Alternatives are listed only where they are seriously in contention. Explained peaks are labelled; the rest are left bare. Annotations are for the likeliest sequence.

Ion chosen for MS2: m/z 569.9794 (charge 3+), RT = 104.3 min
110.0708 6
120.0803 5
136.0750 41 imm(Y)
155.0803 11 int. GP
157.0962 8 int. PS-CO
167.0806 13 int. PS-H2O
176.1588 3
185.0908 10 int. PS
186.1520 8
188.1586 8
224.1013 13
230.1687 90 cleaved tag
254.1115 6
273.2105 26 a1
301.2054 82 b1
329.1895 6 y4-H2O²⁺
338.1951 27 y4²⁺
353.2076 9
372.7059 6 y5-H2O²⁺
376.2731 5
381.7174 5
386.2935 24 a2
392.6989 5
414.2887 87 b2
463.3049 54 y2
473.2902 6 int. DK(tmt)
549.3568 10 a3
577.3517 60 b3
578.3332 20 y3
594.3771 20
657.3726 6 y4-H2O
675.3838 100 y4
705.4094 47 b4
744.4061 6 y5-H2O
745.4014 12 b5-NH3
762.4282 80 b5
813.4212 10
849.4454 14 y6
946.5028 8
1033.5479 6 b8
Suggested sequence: (tmt)-AIYQGPSSPDK(tmt)S
ID confidence: near certain
Formula: C70[13C]8H124N16[15N]2O24
Theoretical neutral mass: 1706.9245 Da
Mass error: -4.8 ppm
Matched intensity: 88%
Bonds covered: 9 of 11
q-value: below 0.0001
Protein match: Catechol O-methyltransferase (Comt, P22734)
Residues: 253-264
Precursor neutral mass: 1706.916 Da
Residues whose order the peaks leave open: K11-S12

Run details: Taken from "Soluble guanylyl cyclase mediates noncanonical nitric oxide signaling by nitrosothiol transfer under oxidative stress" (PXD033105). Organisms in this study: Mus musculus and Rattus norvegicus. Digestion enzyme: trypsin. The mass spectrometer was Q Exactive HF.